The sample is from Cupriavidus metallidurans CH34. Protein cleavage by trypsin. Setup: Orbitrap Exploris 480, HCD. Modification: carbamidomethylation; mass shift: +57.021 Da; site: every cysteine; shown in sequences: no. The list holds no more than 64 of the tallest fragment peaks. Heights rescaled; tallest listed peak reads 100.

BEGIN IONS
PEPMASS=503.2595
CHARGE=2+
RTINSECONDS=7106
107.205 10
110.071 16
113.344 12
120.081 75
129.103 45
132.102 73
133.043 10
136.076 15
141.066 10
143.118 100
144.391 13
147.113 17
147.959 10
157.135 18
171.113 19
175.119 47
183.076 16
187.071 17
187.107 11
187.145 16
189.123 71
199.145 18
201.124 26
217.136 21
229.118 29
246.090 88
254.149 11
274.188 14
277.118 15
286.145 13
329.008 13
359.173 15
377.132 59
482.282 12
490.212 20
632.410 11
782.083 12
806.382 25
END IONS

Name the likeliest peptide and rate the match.
MNMIVVEGI [secure]

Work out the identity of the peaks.
| m/z | ion |
|---|---|
| 132.102 | y1 |
| 171.113 | y2-H2O |
| 189.123 | y2 |
| 246.090 | b2 |
| 359.173 | internal NMI |
| 377.132 | b3 |
| 490.212 | b4 |

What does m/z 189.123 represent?
The identity of the m/z 189.123 peak is y2: the last 2 residues (GI), charge 1+.

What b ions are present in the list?
b2, b3 and b4.